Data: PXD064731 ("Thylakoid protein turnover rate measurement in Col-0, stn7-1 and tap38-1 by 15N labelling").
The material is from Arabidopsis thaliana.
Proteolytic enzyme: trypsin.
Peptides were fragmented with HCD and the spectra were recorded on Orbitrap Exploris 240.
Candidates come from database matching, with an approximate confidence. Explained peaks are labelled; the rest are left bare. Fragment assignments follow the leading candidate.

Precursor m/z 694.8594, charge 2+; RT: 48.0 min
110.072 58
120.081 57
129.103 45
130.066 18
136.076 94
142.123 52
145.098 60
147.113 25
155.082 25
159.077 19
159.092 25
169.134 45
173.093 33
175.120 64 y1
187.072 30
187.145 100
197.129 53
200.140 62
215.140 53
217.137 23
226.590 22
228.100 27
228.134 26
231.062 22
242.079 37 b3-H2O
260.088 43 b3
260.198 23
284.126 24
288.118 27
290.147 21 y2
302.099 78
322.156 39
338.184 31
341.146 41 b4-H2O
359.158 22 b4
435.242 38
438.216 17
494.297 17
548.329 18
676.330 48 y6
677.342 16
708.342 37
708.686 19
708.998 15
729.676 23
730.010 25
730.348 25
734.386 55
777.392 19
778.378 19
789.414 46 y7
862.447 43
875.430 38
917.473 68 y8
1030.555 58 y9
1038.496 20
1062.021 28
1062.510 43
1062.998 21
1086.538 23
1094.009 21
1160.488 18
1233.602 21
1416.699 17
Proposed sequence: DGSVLQLTAVDN[+0.9840]R (0.99)
Elemental formula: C57H97N17O23
Matched intensity: 20%
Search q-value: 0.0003
Observed mass: 1387.704 Da